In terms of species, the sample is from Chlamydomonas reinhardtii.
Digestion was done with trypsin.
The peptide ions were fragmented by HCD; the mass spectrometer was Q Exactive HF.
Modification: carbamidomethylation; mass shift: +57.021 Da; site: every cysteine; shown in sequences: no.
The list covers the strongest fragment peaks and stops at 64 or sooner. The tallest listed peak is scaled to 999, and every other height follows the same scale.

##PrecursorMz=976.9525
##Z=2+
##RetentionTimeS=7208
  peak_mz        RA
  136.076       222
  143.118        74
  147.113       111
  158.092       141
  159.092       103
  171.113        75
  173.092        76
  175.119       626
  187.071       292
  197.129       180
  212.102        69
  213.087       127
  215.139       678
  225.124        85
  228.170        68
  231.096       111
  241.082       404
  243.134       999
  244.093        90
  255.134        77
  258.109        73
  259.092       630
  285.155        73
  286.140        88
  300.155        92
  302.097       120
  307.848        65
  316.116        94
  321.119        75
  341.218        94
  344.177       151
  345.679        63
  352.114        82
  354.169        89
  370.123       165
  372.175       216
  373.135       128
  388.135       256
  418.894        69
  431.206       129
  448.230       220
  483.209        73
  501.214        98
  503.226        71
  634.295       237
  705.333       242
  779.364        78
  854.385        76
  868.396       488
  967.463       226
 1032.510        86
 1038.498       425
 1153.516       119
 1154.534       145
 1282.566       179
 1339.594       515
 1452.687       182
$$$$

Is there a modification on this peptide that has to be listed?
Yes. On the peptide: deamidation on N8.

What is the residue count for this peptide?
Peptide length = 17 residues.

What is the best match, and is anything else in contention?
- IEEELGEN[+0.9840]AVYAGESWR: 99%

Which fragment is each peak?
136.076	imm Y
143.118	int LG-CO
158.092	y1-NH3
159.092	imm W
171.113	int LG
175.119	y1
187.071	int GE
215.139	a2
225.124	b2-H2O
231.096	int EE-CO
241.082	int EE-H2O
243.134	b2
258.109	int AGE
259.092	int EE
286.140	int N[+0.9840]AV
300.155	int ELG
302.097	int GEN[+0.9840]
316.116	int EN[+0.9840]A
344.177	a3
354.169	b3-H2O
370.123	int EEE-H2O
372.175	b3
373.135	int GEN[+0.9840]A
388.135	int EEE
431.206	y3-NH3
448.230	y3
483.209	b4-H2O
501.214	b4
634.295	y5
705.333	y6
868.396	y7
967.463	y8
1038.498	y9
1153.516	y10
1282.566	y11
1339.594	y12
1452.687	y13

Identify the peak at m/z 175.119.
m/z 175.119: y1, the last residue (R), charge 1+.